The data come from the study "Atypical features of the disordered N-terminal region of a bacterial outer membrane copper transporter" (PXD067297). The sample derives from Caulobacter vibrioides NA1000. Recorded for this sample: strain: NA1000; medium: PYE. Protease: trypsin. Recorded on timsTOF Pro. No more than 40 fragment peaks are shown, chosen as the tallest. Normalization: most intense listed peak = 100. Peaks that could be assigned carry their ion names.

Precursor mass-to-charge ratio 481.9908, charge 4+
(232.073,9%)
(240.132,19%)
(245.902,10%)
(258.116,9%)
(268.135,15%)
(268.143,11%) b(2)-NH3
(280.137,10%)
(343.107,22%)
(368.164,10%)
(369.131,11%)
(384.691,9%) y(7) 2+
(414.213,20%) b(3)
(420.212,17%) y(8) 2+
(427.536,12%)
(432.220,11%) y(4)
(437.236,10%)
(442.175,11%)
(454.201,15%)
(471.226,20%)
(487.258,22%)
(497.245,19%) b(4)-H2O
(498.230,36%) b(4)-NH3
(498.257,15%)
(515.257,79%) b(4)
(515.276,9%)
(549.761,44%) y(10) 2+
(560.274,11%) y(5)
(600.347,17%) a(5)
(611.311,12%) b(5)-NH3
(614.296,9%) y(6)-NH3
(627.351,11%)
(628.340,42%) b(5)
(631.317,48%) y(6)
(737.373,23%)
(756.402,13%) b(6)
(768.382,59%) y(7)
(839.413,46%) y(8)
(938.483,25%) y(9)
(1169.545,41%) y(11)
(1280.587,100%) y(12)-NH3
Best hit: QRETLQAC(+57.02)VAHAQEAGR
Chance of being right: 99%
Monoisotopic mass: 1923.9333 Da; Precursor error: +0.4 ppm; Source protein: PTS system, IIA component (CCNA_00240, A0A0H3C6B5); Location: 105-121; Taxon: Caulobacter vibrioides; Order not fixed by the main ion series: Q1-E3, E14-R17